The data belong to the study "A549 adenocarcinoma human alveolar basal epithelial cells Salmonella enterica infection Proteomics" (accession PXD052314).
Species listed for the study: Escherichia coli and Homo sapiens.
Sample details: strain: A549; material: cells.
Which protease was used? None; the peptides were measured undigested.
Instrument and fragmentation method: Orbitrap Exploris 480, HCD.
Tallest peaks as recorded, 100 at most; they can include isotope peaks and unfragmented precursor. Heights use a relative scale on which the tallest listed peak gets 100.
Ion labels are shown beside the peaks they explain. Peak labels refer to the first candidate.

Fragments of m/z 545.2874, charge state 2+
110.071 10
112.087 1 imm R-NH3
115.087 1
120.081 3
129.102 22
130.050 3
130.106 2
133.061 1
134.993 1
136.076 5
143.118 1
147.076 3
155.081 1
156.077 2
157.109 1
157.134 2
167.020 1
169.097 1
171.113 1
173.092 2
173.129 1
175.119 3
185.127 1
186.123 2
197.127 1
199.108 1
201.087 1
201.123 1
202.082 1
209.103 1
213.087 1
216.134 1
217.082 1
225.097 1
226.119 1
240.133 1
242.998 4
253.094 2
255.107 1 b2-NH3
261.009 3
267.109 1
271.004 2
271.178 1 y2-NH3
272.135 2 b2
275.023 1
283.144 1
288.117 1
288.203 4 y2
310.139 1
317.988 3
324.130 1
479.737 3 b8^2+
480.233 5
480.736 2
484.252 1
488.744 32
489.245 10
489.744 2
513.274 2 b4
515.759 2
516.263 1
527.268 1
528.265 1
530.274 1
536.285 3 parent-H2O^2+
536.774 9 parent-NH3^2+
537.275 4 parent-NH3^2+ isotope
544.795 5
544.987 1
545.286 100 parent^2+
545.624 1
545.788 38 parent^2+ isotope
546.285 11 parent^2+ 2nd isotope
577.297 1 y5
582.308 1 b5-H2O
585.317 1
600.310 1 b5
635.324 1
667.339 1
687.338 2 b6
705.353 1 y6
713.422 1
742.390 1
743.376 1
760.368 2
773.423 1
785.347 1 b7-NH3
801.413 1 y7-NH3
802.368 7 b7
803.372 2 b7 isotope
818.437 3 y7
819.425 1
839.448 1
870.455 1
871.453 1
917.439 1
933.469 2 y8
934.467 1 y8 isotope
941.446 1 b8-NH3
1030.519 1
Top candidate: RDLQSSDRL - near certain, 99%
Modifications: none
Elemental formula: C43H76N16O17
Calculated mass: 1088.5574 Da
Precursor error: +2.6 ppm
Explained intensity: 53%
Backbone bonds with an ion: 8 of 8
Neutral mass: 1088.560 Da